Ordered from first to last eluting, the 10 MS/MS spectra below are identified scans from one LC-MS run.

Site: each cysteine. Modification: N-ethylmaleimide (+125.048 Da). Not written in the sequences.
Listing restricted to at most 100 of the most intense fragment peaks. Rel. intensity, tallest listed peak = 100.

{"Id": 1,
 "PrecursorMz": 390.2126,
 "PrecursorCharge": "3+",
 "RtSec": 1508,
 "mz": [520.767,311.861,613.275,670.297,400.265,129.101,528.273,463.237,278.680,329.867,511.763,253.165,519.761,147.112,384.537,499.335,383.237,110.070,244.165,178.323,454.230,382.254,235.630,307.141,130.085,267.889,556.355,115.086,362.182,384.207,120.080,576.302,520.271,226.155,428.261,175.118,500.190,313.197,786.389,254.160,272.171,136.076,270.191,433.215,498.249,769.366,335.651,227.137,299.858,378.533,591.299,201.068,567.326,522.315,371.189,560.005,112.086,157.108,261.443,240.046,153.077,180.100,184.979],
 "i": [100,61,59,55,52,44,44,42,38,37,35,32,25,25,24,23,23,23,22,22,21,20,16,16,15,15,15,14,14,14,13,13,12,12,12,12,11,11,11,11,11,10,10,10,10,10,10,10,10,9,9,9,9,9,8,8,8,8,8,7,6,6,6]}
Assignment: LRCDGVRPK [0.99]
PTMs: only the fixed ones
Matched intensity: 59%
Interpreted peaks: 112.086 -> R-NH3 immonium; 129.101 -> y1-H2O; 130.085 -> y1-NH3; 147.112 -> y1; 226.155 -> y2-H2O; 227.137 -> y2-NH3; 244.165 -> y2; 253.165 -> b2-NH3; 254.160 -> int(RP); 270.191 -> b2; 278.680 -> y5^2+; 307.141 -> b4^2+; 313.197 -> int(GVR); 335.651 -> b5^2+; 382.254 -> y3-H2O; 383.237 -> y3-NH3; 384.207 -> precursor-H2O^3+; 384.537 -> precursor-NH3^3+; 400.265 -> y3; 454.230 -> b7-H2O^2+; 463.237 -> b7^2+; 498.249 -> b3; 499.335 -> y4; 500.190 -> int(RCD); 511.763 -> b8^2+; 519.761 -> y8-NH3^2+; 528.273 -> y8^2+; 556.355 -> y5; 613.275 -> b4; 670.297 -> b5; 769.366 -> b6

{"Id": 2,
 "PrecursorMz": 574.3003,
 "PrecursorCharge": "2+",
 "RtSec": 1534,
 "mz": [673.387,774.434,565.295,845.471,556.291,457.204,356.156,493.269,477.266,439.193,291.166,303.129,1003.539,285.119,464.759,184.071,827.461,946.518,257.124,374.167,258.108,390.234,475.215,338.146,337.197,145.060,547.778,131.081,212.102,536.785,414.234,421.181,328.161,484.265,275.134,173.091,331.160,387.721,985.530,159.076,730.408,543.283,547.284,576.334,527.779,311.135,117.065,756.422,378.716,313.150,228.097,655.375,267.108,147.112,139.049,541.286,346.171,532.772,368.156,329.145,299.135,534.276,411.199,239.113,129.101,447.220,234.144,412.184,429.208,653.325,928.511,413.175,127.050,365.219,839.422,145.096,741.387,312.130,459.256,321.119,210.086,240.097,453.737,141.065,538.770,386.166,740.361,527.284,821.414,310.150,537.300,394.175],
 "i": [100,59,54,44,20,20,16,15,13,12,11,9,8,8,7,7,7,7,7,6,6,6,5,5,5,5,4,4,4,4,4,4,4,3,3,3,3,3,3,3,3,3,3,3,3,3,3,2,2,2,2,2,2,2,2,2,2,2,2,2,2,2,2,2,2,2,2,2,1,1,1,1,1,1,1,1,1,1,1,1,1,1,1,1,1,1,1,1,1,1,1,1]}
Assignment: GSGTATPVSVGSK [0.99]
PTMs: none
Matched intensity: 79%
Interpreted peaks: 117.065 -> a2; 127.050 -> b2-H2O; 129.101 -> y1-H2O; 131.081 -> int(GT-CO); 141.065 -> int(GT-H2O); 145.060 -> b2; 145.096 -> int(TA-CO); 147.112 -> y1; 159.076 -> int(GT); 173.091 -> int(TA); 184.071 -> b3-H2O; 234.144 -> y2; 275.134 -> a4; 285.119 -> b4-H2O; 291.166 -> y3; 303.129 -> b4; 331.160 -> int(GTAT); 337.197 -> y7^2+; 346.171 -> a5; 356.156 -> b5-H2O; 374.167 -> b5; 378.716 -> y8-H2O^2+; 387.721 -> y8^2+; 390.234 -> y4; 414.234 -> y9-H2O^2+; 447.220 -> a6; 457.204 -> b6-H2O; 459.256 -> y5-H2O; 464.759 -> y10-H2O^2+; 475.215 -> b6; 477.266 -> y5; 493.269 -> y11-H2O^2+; 527.284 -> int(PVSVGS); 536.785 -> y12-H2O^2+; 565.295 -> precursor-H2O^2+; 576.334 -> y6; 653.325 -> b8-H2O; 655.375 -> y7-H2O; 673.387 -> y7; 740.361 -> b9-H2O; 756.422 -> y8-H2O; 774.434 -> y8; 827.461 -> y9-H2O; 839.422 -> b10-H2O; 845.471 -> y9; 928.511 -> y10-H2O; 946.518 -> y10; 985.530 -> y11-H2O; 1003.539 -> y11

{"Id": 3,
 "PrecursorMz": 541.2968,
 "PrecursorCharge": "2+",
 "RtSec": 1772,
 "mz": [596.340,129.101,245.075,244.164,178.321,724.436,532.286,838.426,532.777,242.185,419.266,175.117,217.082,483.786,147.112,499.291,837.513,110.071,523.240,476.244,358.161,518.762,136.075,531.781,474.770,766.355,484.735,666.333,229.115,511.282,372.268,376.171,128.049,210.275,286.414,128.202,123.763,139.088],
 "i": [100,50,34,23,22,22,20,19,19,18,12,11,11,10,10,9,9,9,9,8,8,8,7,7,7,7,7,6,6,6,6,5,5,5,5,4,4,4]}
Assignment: DELKPPSAPK [0.99]
PTMs: none
Matched intensity: 70%
Interpreted peaks: 129.101 -> y1-H2O; 147.112 -> y1; 217.082 -> a2; 242.185 -> int(LK); 244.164 -> y2; 245.075 -> b2; 358.161 -> b3; 419.266 -> y8^2+; 483.786 -> y9^2+; 499.291 -> y5; 532.286 -> precursor-H2O^2+; 532.777 -> precursor-NH3^2+; 596.340 -> y6; 724.436 -> y7; 837.513 -> y8; 838.426 -> b8

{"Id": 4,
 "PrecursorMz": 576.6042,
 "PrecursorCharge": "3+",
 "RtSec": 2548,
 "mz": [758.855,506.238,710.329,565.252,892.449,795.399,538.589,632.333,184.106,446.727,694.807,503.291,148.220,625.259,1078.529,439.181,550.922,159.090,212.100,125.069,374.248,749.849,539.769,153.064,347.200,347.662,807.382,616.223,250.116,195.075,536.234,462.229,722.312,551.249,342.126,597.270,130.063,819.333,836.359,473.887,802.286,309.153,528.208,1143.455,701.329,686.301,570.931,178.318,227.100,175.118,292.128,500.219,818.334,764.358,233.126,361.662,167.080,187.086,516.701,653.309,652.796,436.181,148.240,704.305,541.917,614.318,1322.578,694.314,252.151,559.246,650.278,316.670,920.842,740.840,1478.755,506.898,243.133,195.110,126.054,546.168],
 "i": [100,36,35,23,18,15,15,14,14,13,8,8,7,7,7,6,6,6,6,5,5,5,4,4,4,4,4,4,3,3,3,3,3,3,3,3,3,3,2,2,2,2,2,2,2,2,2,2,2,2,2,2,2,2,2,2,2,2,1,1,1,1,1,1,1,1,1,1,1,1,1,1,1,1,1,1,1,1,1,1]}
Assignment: NPPPEDWPYEEARK [0.99]
PTMs: none
Matched intensity: 75%
Interpreted peaks: 159.090 -> W immonium; 184.106 -> a2; 195.075 -> b2-NH3; 212.100 -> b2; 227.100 -> int(PE); 252.151 -> y4^2+; 292.128 -> b3-NH3; 309.153 -> b3; 316.670 -> y5^2+; 342.126 -> int(PED); 374.248 -> y3; 439.181 -> int(PPED); 446.727 -> y7^2+; 473.887 -> y11^3+; 503.291 -> y4; 506.238 -> y12^3+; 528.208 -> int(PEDW); 536.234 -> int(PPPED); 538.589 -> y13^3+; 539.769 -> y8^2+; 570.931 -> precursor-NH3^3+; 614.318 -> y5-H2O; 625.259 -> int(PPEDW); 632.333 -> y5; 650.278 -> b6; 652.796 -> y10-H2O^2+; 701.329 -> y11-H2O^2+; 710.329 -> y11^2+; 722.312 -> int(PPPEDW); 749.849 -> y12-H2O^2+; 758.855 -> y12^2+; 795.399 -> y6; 807.382 -> y13^2+; 818.334 -> b7-H2O; 819.333 -> b7-NH3; 836.359 -> b7; 892.449 -> y7; 1078.529 -> y8; 1322.578 -> y10

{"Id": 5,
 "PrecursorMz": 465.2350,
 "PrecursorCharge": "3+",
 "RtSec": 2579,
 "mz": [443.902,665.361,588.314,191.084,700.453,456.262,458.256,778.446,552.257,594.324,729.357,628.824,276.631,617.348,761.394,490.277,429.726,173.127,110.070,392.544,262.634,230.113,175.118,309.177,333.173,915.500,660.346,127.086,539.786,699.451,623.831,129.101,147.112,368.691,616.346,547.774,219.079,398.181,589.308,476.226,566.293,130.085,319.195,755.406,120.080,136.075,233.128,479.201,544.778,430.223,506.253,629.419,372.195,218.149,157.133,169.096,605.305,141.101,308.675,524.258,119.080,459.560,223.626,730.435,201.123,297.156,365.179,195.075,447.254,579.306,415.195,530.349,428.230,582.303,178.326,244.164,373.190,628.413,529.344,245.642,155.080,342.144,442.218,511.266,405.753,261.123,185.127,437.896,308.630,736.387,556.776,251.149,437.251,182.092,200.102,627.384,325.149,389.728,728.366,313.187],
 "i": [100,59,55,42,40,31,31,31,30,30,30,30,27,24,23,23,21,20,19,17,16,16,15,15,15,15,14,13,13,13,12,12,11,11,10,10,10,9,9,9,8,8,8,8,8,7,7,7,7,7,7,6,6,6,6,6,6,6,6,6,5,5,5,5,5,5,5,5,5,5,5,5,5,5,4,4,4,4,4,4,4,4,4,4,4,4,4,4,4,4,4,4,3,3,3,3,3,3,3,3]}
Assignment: M[Oxidation]APYHLAFQTAK [0.99]
PTMs: oxidation on M1
Matched intensity: 48%
Interpreted peaks: 110.070 -> H immonium; 120.080 -> F immonium; 129.101 -> y1-H2O; 130.085 -> y1-NH3; 136.075 -> Y immonium; 147.112 -> y1; 155.080 -> b2-CH4SO; 191.084 -> a2; 201.123 -> y2-NH3; 218.149 -> y2; 219.079 -> b2; 308.630 -> b5^2+; 319.195 -> y3; 389.728 -> y7^2+; 392.544 -> y10^3+; 398.181 -> int(PYH); 415.195 -> b4-CH4SO; 430.223 -> y4-NH3; 443.902 -> precursor-CH4SO^3+; 447.254 -> y4; 458.256 -> y8^2+; 459.560 -> precursor-NH3^3+; 479.201 -> b4; 511.266 -> int(PYHL); 539.786 -> y9^2+; 552.257 -> b5-CH4SO; 579.306 -> y10-H2O^2+; 582.303 -> int(PYHLA); 588.314 -> y10^2+; 594.324 -> y5; 623.831 -> y11^2+; 665.361 -> y6; 778.446 -> y7; 915.500 -> y8

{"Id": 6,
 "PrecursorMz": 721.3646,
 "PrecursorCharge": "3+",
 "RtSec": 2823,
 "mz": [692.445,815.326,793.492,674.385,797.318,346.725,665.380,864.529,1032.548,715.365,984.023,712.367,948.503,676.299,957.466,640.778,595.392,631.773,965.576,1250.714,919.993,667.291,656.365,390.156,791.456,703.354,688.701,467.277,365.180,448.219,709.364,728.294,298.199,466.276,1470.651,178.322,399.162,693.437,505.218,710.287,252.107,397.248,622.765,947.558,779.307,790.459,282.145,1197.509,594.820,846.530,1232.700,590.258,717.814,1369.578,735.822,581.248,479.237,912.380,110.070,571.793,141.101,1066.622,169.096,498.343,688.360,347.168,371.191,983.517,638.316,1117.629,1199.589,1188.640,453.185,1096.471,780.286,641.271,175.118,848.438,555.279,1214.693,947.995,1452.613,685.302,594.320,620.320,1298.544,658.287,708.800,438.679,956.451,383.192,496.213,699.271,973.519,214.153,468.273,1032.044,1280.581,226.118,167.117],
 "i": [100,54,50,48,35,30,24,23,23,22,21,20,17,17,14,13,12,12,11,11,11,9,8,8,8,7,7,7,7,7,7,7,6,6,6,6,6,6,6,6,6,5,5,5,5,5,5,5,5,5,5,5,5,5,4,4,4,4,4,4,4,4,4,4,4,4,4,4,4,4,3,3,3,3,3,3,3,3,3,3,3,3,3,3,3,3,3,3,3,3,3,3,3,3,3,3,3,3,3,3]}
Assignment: HNGGSSSTSPPSTTATPPPLLR [0.99]
PTMs: none
Matched intensity: 62%
Interpreted peaks: 110.070 -> H immonium; 175.118 -> y1; 252.107 -> b2; 282.145 -> int(SPP); 298.199 -> y5^2+; 346.725 -> y6^2+; 371.191 -> int(TATP); 383.192 -> int(TSPP); 397.248 -> y7^2+; 399.162 -> b9-H2O^2+; 453.185 -> b5; 496.213 -> b11-H2O^2+; 498.343 -> y4; 505.218 -> b11^2+; 555.279 -> int(PPSTTA); 590.258 -> b13-H2O^2+; 595.392 -> y5; 640.778 -> b14-H2O^2+; 641.271 -> b14-NH3^2+; 665.380 -> y13-H2O^2+; 674.385 -> y13^2+; 676.299 -> b15-H2O^2+; 685.302 -> b15^2+; 692.445 -> y6; 710.287 -> b8-H2O; 715.365 -> precursor-H2O^3+; 728.294 -> b8; 735.822 -> b16^2+; 793.492 -> y7; 797.318 -> b9-H2O; 815.326 -> b9; 864.529 -> y8; 912.380 -> b10; 947.558 -> y9-H2O; 965.576 -> y9; 1066.622 -> y10; 1096.471 -> b12; 1197.509 -> b13; 1232.700 -> y12-H2O; 1250.714 -> y12; 1470.651 -> b16

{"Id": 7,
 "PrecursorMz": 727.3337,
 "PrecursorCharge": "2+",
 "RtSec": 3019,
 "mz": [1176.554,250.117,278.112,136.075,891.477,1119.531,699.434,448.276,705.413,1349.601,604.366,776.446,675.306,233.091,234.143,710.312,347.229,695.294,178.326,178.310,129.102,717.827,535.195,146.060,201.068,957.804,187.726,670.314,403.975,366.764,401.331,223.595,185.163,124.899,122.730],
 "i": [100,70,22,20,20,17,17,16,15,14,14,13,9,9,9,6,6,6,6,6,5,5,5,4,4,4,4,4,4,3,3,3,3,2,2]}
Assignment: NYGCDATGVTLSK [0.99]
PTMs: only the fixed ones
Matched intensity: 73%
Interpreted peaks: 129.102 -> y1-H2O; 136.075 -> Y immonium; 234.143 -> y2; 250.117 -> a2; 278.112 -> b2; 347.229 -> y3; 448.276 -> y4; 604.366 -> y6; 670.314 -> y12^2+; 705.413 -> y7; 776.446 -> y8; 891.477 -> y9; 1119.531 -> y10; 1176.554 -> y11

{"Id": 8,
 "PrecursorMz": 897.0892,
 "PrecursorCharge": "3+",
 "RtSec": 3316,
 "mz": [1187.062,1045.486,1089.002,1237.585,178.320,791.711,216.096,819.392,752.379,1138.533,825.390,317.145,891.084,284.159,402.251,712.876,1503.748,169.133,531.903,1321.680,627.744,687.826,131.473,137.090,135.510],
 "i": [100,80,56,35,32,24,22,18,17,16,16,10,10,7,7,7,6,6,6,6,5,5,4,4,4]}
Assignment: SQTPVSPSTDADQPGNFGSVEAWRR [0.90]
PTMs: none
Matched intensity: 79%
Interpreted peaks: 216.096 -> b2; 284.159 -> int(PVS); 317.145 -> b3; 752.379 -> y13^2+; 791.711 -> y22^3+; 825.390 -> y23^3+; 891.084 -> precursor-H2O^3+; 1045.486 -> y19^2+; 1089.002 -> y20^2+; 1138.533 -> y21^2+; 1187.062 -> y22^2+; 1237.585 -> y23^2+; 1503.748 -> y13

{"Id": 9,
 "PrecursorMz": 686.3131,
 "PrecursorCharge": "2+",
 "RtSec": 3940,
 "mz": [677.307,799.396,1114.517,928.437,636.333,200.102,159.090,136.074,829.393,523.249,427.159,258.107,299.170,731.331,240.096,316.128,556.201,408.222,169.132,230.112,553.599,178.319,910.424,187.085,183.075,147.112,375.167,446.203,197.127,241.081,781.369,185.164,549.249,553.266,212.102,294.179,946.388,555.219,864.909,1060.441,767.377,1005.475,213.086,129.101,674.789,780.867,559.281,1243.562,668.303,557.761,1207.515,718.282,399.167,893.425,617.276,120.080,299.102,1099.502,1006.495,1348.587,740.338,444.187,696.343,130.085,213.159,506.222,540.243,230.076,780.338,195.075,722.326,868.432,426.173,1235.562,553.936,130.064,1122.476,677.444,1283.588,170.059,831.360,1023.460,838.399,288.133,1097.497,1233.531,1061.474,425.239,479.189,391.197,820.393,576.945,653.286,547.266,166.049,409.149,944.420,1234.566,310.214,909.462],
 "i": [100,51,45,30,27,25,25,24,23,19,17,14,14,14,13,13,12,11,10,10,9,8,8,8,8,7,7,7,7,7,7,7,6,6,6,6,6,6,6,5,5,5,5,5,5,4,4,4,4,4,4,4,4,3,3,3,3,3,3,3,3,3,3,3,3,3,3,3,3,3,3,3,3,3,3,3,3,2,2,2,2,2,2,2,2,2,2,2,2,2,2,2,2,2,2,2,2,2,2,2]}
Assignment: QEWEYLDNFK [0.99]
PTMs: none
Matched intensity: 63%
Interpreted peaks: 120.080 -> F immonium; 129.101 -> y1-H2O; 130.085 -> y1-NH3; 136.074 -> Y immonium; 147.112 -> y1; 159.090 -> W immonium; 230.076 -> int(DN); 230.112 -> a2; 240.096 -> b2-H2O; 241.081 -> b2-NH3; 258.107 -> b2; 288.133 -> int(EW-CO); 294.179 -> y2; 316.128 -> int(EW); 391.197 -> y3-NH3; 408.222 -> y3; 426.173 -> b3-H2O; 427.159 -> b3-NH3; 444.187 -> b3; 479.189 -> int(WEY); 506.222 -> y4-NH3; 523.249 -> y4; 549.249 -> y8-NH3^2+; 555.219 -> b4-H2O; 556.201 -> b4-NH3; 557.761 -> y8^2+; 636.333 -> y5; 677.307 -> precursor-H2O^2+; 718.282 -> b5-H2O; 799.396 -> y6; 831.360 -> b6-H2O; 910.424 -> y7-H2O; 928.437 -> y7; 946.388 -> b7-H2O; 1060.441 -> b8-H2O; 1097.497 -> y8-NH3; 1114.517 -> y8; 1243.562 -> y9

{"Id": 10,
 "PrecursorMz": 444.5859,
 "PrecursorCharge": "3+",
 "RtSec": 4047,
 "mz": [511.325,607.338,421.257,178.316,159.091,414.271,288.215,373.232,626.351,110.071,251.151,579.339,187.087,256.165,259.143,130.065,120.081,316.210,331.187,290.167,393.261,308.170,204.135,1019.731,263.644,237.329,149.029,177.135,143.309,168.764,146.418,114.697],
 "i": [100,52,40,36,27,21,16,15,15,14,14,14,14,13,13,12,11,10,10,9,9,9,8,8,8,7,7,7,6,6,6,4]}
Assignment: HLGIWVDPPLGK [0.99]
PTMs: none
Matched intensity: 62%
Interpreted peaks: 110.071 -> H immonium; 159.091 -> W immonium; 204.135 -> y2; 251.151 -> b2; 256.165 -> y5^2+; 308.170 -> b3; 393.261 -> a4; 414.271 -> y4; 421.257 -> b4; 511.325 -> y5; 579.339 -> a5; 607.338 -> b5; 626.351 -> y6

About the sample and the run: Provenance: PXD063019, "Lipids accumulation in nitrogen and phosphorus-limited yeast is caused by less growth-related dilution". Organisms in this study: Yarrowia lipolytica and Rhodotorula toruloides. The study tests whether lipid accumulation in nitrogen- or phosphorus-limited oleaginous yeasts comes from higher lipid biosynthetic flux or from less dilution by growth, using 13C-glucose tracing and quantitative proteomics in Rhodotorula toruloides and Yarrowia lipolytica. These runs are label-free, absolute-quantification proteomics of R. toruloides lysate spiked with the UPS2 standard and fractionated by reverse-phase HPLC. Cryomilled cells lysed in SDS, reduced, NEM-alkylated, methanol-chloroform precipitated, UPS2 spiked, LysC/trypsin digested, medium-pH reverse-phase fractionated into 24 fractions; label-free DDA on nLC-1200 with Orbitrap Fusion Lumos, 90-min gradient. Digestion enzyme: trypsin. Fragmentation technique: HCD.